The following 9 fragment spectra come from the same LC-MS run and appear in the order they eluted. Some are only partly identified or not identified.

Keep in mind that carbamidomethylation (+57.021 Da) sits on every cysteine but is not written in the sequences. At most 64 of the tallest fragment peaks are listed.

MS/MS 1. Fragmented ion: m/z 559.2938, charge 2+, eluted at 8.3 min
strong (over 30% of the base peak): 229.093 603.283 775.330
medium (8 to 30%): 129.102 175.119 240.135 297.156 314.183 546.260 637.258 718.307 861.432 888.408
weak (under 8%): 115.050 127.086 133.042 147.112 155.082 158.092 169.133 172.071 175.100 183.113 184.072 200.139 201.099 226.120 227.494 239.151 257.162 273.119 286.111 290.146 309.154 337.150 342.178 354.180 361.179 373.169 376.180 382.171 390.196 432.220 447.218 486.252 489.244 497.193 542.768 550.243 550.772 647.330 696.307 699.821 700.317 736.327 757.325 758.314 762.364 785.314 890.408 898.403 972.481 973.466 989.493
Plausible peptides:
1. KQVDSLANDK (0.90)
PTMs: none
Bonds covered: 7 of 9
Order not shown by the fragments: S5-L6, N8-D9
Peaks accounted for: y1-H2O (129.10), y1 (147.11), b2-H2O (239.15), b2-NH3 (240.14), b2 (257.16), y7-NH3²⁺ (373.17), y3 (376.18), y4 (447.22), b9²⁺ (486.25), precursor-NH3²⁺ (550.77), y6 (647.33), y7 (762.36), y8 (861.43), y9-NH3 (972.48), y9 (989.49)

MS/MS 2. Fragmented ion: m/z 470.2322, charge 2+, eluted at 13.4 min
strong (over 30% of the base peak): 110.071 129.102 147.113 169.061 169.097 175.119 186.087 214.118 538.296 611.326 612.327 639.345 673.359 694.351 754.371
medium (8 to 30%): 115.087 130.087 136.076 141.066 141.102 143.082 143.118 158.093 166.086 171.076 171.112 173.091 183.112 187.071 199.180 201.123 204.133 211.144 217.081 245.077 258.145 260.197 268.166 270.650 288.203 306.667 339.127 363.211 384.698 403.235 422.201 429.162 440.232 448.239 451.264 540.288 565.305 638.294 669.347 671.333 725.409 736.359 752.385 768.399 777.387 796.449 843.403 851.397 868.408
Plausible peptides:
1. ANDTSYIR (0.99)
PTMs: none
Bonds covered: 7 of 7
Order not shown by the fragments: none
Peaks accounted for: imm Y (136.08), a2 (158.09), b2-NH3 (169.06), y1 (175.12), b2 (186.09), y2 (288.20), y3 (451.26), y4 (538.30), y5 (639.35), y6-H2O (736.36), y6 (754.37), y7 (868.41)

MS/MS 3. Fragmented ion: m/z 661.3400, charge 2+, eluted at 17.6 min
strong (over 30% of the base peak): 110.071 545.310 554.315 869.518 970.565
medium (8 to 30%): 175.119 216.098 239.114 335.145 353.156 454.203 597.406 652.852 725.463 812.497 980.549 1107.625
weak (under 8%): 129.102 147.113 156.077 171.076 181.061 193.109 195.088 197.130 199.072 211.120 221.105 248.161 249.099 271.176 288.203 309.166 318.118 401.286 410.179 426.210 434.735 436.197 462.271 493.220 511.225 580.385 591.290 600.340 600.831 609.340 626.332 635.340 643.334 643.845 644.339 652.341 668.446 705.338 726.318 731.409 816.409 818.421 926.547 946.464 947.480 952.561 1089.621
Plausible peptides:
1. (pyro)-QITGAHNLQQTK (0.90)
PTMs: cyclisation to pyroglutamate on the N-terminus
Bonds covered: 7 of 11
Order not shown by the fragments: Q1-A5
Peaks accounted for: imm H (110.07), y1-H2O (129.10), y1 (147.11), a2 (197.13), y2 (248.16), y7²⁺ (434.74), b6 (591.29), y5-NH3 (600.34), precursor-H2O²⁺ (652.34), b7 (705.34), y6 (731.41), b8 (818.42), b9 (946.46)

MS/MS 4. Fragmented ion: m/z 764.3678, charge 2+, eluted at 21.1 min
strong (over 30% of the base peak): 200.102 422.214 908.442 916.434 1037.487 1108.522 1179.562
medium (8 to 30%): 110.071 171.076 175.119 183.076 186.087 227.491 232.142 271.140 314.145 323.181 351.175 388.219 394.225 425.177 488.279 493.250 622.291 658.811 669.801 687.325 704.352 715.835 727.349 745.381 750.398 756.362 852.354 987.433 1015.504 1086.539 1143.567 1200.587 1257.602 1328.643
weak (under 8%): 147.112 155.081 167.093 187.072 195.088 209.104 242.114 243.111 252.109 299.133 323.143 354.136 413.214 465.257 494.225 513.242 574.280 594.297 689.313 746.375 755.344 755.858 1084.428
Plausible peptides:
1. AQAGGGAVPDTELEGR (0.99)
PTMs: none
Bonds covered: 10 of 15
Order not shown by the fragments: A1-Q2, P9-D10, T11-E14
Peaks accounted for: y1 (175.12), b2-NH3 (183.08), int(AGG) (186.09), b2 (200.10), y2 (232.14), int(AGGG) (243.11), b3 (271.14), int(QAGG) (314.15), b6-NH3 (425.18), b7 (513.24), b8-H2O (594.30), y6-NH3 (687.33), y6 (704.35), precursor-NH3²⁺ (755.86), y8 (916.43), y9 (1015.50), y10 (1086.54), y11 (1143.57), y12 (1200.59), y13 (1257.60), y14 (1328.64)

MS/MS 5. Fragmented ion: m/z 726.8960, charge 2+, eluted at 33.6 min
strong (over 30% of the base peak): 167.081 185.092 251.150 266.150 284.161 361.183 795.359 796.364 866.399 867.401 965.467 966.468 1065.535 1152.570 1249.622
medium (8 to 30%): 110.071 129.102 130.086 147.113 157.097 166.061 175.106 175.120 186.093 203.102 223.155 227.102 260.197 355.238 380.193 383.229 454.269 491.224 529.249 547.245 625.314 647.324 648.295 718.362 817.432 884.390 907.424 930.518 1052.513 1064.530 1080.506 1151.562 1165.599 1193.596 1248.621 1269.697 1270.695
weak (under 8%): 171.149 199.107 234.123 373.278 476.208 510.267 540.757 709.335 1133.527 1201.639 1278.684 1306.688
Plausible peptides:
1. AWRDPEEPVLLK (0.90)
PTMs: none
Bonds covered: 6 of 11
Order not shown by the fragments: A1-D4, P5-E7
Peaks accounted for: y1-H2O (129.10), y1-NH3 (130.09), y1 (147.11), y2 (260.20), y3 (373.28), b8²⁺ (491.22), b4 (529.25), b9²⁺ (540.76), b7 (884.39), a9 (1052.51), b9 (1080.51), a10 (1165.60), b10 (1193.60), a11 (1278.68), b11 (1306.69)

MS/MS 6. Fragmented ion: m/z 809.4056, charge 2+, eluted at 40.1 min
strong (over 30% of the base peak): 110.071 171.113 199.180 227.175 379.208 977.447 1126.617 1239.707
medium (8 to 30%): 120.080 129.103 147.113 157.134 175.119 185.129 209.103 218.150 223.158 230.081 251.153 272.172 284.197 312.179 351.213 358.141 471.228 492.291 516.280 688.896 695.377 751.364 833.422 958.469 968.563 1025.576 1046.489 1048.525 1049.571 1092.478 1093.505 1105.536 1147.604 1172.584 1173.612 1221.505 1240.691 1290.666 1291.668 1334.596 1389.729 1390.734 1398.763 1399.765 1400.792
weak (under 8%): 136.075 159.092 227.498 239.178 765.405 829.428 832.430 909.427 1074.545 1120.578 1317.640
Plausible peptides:
1. VAILEDPEFYEHR (0.90)
PTMs: none
Bonds covered: 8 of 12
Order not shown by the fragments: V1-A2, P7-E8, F9-E11
Peaks accounted for: imm H (110.07), imm F (120.08), imm Y (136.08), b2 (171.11), y1 (175.12), b3 (284.20), y2 (312.18), y5 (751.36), y7 (977.45), y8 (1092.48), y9 (1221.51), y10 (1334.60)

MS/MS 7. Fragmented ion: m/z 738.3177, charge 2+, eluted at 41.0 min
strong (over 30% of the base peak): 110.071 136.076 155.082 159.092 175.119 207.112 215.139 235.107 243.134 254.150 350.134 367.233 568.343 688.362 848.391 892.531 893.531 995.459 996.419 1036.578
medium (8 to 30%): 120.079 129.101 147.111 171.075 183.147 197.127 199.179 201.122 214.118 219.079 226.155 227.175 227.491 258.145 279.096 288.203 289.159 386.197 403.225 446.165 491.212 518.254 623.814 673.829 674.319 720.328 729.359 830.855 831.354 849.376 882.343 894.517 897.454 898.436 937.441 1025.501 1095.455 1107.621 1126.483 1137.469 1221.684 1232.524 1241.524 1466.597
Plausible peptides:
1. AYDMFCGLDQQK (0.99)
PTMs: only the fixed ones
Bonds covered: 8 of 11
Order not shown by the fragments: A1-Y2, G7-L8
Peaks accounted for: imm F (120.08), y1-H2O (129.10), imm Y (136.08), y1 (147.11), a2 (207.11), b2 (235.11), y2-NH3 (258.15), b3 (350.13), y3-NH3 (386.20), y3 (403.23), y4 (518.25), y6 (688.36), y7-NH3 (831.35), y7 (848.39), y8 (995.46), y9 (1126.48), y10 (1241.52)

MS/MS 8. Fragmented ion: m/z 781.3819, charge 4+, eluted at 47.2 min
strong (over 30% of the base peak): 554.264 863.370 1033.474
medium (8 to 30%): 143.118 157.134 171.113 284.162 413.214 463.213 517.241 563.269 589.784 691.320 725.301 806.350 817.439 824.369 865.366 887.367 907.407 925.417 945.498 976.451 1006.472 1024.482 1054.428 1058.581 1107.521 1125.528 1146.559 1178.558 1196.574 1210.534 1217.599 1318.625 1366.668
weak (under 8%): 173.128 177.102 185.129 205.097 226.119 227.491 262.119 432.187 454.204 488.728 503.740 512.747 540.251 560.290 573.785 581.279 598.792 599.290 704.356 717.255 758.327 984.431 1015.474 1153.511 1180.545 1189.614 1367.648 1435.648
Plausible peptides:
1. AVSSLAAALCQTALTTQPQPEPCSVHCPK (0.60)
Peaks accounted for: a2 (143.12), b2 (171.11), y14-NH3²⁺ (824.37), y8 (984.43), y10 (1210.53), y12 (1435.65)
Further peaks fit a co-eluting peptide: ALCNHEVTVTAIGIGDMFHEK (3+, m/z 781.39): b2 (185.13), y3 (413.21), y5 (691.32), b6 (725.30), y6 (806.35), y7 (863.37), b8 (925.42), y8 (976.45), b9 (1024.48), y9 (1033.47), b10 (1125.53), y10 (1146.56), b11 (1196.57), y11 (1217.60)

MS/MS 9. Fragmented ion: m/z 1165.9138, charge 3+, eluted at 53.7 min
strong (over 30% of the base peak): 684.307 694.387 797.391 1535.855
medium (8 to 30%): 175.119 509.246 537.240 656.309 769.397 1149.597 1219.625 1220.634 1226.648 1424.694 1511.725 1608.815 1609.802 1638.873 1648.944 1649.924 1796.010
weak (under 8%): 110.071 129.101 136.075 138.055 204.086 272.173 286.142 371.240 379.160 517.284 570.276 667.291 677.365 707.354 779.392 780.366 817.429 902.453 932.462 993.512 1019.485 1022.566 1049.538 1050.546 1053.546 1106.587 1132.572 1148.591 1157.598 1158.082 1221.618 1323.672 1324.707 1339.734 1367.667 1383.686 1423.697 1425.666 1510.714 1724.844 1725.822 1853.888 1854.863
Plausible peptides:
1. ESGPSLVKPSQTLSLTCTVSGFSLSDNSVGWVR (0.90)
PTMs: only the fixed ones
Bonds covered: 11 of 32
Order not shown by the fragments: E1-L13, S14-T18, G21-F22, N27-V29, G30-V32
Peaks accounted for: y1 (175.12), y4 (517.28), y7 (817.43), y8 (932.46), b19²⁺ (993.51), y9 (1019.49), y10 (1132.57), y11 (1219.63), y11 isotope (1220.63), b13 (1324.71), y13 (1423.70), y13 isotope (1424.69), y14 (1510.71), y14 isotope (1511.73), y15 (1609.80)
Further peaks fit a co-eluting peptide: LNDGHFIPVLGFGTAVPPEVPR (2+, m/z 1166.63): y2 (272.17), y3 (371.24), b5 (537.24), b6 (684.31), y6 (694.39), b7 (797.39), y10 (1022.57), y12 (1226.65), y13 (1339.73), y15 (1535.86), y16 (1648.94), y17 (1796.01)

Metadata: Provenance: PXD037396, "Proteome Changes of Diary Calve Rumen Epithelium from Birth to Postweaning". Sample organism: Bos taurus. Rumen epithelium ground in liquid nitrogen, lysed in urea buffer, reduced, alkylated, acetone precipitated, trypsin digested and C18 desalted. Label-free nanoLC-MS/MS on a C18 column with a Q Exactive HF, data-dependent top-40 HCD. Sample details: strain: Holstein; material: rumen epithelium. Protease for the digest: trypsin. Mass spectrometer Q Exactive HF, fragmentation HCD.